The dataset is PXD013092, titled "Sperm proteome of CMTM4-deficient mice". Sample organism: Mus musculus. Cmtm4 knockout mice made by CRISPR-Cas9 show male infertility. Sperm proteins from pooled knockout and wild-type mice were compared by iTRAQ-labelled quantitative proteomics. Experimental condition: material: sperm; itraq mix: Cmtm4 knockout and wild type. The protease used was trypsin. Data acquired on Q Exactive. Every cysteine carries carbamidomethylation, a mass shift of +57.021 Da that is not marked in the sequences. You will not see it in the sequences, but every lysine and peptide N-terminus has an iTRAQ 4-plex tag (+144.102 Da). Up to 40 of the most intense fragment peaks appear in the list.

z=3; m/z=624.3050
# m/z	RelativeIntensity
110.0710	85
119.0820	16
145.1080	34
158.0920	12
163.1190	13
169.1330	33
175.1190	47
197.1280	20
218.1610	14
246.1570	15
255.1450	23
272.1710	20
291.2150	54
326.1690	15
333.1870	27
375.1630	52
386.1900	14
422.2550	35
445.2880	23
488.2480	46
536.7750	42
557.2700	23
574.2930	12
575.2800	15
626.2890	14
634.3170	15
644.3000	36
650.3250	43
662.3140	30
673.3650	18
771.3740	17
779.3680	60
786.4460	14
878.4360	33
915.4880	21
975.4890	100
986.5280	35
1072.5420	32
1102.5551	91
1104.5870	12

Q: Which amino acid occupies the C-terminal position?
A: Arginine, written R.

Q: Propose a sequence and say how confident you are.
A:
#1 N[Deamidated]DISSHPPVEGSYAPR (confidence 0.98)

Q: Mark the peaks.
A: immonium H at 110.0710, intact tag at 145.1080, y1-NH3 at 158.0920, internal PV-CO at 169.1330, y1 at 175.1190, internal PV at 197.1280, y2-NH3 at 255.1450, y2 at 272.1710, internal PVE at 326.1690, b2 at 375.1630, b3 at 488.2480, y10++ at 536.7750, b4-H2O at 557.2700, b4 at 575.2800, a5 at 634.3170, b5-H2O at 644.3000, y6 at 650.3250, b5 at 662.3140, y7 at 779.3680, y8 at 878.4360, y9 at 975.4890, y10 at 1072.5420